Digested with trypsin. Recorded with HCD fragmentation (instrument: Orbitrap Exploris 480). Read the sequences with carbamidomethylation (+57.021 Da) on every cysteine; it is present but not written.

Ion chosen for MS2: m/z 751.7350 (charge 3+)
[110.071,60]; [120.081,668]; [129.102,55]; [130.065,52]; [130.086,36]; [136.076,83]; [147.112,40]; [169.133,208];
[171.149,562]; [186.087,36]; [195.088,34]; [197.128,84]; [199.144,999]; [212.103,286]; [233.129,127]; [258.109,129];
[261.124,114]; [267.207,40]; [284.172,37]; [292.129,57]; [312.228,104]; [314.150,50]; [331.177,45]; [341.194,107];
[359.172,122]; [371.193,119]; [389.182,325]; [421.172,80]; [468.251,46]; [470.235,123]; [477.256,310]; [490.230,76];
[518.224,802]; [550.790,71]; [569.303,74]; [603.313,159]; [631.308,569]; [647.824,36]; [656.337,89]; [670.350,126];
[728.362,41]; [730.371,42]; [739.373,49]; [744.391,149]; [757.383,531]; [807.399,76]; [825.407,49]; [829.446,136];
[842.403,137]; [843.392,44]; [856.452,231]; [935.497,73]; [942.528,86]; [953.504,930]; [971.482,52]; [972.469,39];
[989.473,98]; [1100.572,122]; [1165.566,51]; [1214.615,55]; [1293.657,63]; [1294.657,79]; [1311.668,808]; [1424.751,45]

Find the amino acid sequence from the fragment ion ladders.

The precursor ion (m/z 751.7350, charge 3+) has a neutral mass of 2252.183 Da.

The y ions, taken from the C-terminus, build up from water plus a proton (19.018):
y1 147.112: +128.094 = K
y2 284.172: +137.060 = H
y3 341.194: +57.022 = G
y4 470.235: +129.041 = E
y5 569.303: +99.068 = V
y6 670.350: +101.047 = T
y7 757.383: +87.033 = S
y8 856.452: +99.069 = V
y9 953.504: +97.052 = P
y10 1100.572: +147.068 = F
y11 1214.615: +114.043 = N
y12 1311.668: +97.053 = P
y13 1424.751: +113.083 = L/I
From the last y ion to the intact peptide (MH+): 828.44 = residues not identified by this step

b ions read from the N-terminal end; the starting point is a proton (1.007):
b2 199.144: +198.137 = a gap consistent with V + V
b3 312.228: +113.084 = L/I
b 829.446: +517.218 = residues not identified by this step
b 942.528: +113.082 = L/I

Putting the steps together: <gap 198.137>L<gap 517.218>LPNFPVSTVEGHK. This is not a full sequence. L is written for L/I.

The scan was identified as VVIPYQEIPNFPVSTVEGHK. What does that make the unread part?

- VV: calculated 198.137, observed 198.137
- PYQE: calculated 517.217, observed 517.218
Total: 2252.184 Da calculated, 2252.183 Da from the precursor.

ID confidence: confident, 99%
Peak labels:
imm. H 110.071
imm. F 120.081
y1-H2O+ 129.102
y1-NH3+ 130.086
imm. Y 136.076
y1+ 147.112
int PV-CO 169.133
a2+ 171.149
int GH 195.088
int PV 197.128
b2+ 199.144
int PN 212.103
int PY-CO 233.129
int QE 258.109
int PY 261.124
y2+ 284.172
int YQ 292.129
b3+ 312.228
y3+ 341.194
int PNF 359.172
int QEI 371.193
int PYQ 389.182
int YQE 421.172
y9-H2O++ 468.251
y4+ 470.235
y9++ 477.256
int PYQE 518.224
y10++ 550.790
y5+ 569.303
int PYQEI 631.308
y12-NH3++ 647.824
y12++ 656.337
y6+ 670.350
int PYQEIP 728.362
y7-H2O+ 739.373
y7+ 757.383
b7+ 829.446
y8+ 856.452
y9-H2O+ 935.497
b8+ 942.528
y9+ 953.504
y17++ 971.482
y10+ 1100.572
y11+ 1214.615
y12-H2O+ 1293.657
y12-H2O+ isotope 1294.657
y12+ 1311.668
y13+ 1424.751